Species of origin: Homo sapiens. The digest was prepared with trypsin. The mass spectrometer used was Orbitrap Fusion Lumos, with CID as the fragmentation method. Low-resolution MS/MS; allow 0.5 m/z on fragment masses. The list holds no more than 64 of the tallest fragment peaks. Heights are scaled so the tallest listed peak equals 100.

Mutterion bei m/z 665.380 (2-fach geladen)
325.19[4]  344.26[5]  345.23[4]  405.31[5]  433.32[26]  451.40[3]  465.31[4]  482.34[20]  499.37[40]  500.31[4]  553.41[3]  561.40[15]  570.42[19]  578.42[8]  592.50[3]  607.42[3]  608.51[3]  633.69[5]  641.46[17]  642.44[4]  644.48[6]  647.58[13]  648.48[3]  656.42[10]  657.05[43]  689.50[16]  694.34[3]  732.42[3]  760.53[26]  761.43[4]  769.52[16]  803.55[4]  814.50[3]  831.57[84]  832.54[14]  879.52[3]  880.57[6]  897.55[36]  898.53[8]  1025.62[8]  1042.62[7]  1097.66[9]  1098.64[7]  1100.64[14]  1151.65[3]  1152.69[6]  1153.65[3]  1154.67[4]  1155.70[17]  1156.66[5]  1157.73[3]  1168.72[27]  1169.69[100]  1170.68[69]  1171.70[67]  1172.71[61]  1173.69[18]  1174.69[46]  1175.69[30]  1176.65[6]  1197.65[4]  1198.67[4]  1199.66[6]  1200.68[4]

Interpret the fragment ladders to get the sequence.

Since the precursor at m/z 665.380 has charge 2+, its neutral mass is 1328.745 Da.

y series from the C-terminal end, starting value H2O + H+ (19.018):
y? 499.37: +480.35 = residues not identified by this step
y? 570.42: +71.05 = A
y? 641.46: +71.04 = A
y? 769.52: +128.06 = Q
y? 897.55: +128.03 = Q
The last y ion falls 432.20 short of MH+, which corresponds to Q with the terminal +304.21

b ions read from the N-terminal end; the starting point is a proton (1.007):
b1 433.32: +432.31 = Q with the terminal +304.21
b2 561.40: +128.08 = Q
b3 689.50: +128.10 = Q
b4 760.53: +71.03 = A
b5 831.57: +71.04 = A
b7 1042.62: +211.05 = possibly N + P
b8 1155.70: +113.08 = L/I
Last b ion to whole peptide (MH+, less water): 156.04 = R

The steps fix [+304.2071]-QQQAA[gap 211.05]LR, where a mass stands for residues that they leave open. Read L as L or I.

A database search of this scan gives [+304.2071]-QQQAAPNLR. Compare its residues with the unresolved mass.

211.05 Da is PN, whose residues add up to 211.096.
The whole peptide comes to 1328.749 Da, against 1328.745 measured.

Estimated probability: 99%
Assigned peaks:
y(4)	499.37
y(5)	570.42
y(6)	641.46
y(7)	769.52
y(8)	897.55
b(1)	433.32
b(2)	561.40
b(3)	689.50
b(4)	760.53
b(5)	831.57
b(7)	1042.62
b(8)	1155.70
y(4)-17	482.34
y(5)-17	553.41
y(8)-18	879.52
y(8)-17	880.57
b(5)-17	814.50
b(7)-17	1025.62
a(1)	405.31
a(5)	803.55
p-18(2+)	656.42
y(4) iso1	500.31
y(6) iso1	642.44
b(4) iso1	761.43
b(5) iso1	832.54
y(8) iso1	898.53
b(8) iso1	1156.66